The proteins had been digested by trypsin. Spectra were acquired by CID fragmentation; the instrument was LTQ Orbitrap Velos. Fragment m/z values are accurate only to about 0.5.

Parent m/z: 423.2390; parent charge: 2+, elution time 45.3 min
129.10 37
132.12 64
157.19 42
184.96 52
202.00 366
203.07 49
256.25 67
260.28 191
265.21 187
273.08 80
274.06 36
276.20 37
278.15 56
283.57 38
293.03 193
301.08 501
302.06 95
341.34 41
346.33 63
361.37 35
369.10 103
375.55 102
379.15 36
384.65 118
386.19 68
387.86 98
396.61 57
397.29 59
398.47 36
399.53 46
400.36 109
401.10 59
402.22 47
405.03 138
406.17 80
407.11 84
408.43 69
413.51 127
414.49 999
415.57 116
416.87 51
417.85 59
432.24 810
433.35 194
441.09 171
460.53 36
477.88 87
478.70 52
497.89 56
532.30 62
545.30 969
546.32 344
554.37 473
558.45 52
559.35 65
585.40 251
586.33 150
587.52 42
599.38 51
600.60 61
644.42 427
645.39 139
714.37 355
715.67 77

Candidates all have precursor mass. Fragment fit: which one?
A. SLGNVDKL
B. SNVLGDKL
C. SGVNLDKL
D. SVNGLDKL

SNVLGDKL, option B.

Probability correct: 0.99
Annotation:
414.49,precursor-H2O^2+
545.30,y5
432.24,y4
301.08,b3
644.42,y6
202.00,b2
714.37,b7
546.32,y5 13C
433.35,y4 13C
260.28,y2
645.39,y6 13C
273.08,a3
132.12,y1
397.29,b4-NH3
184.96,b2-NH3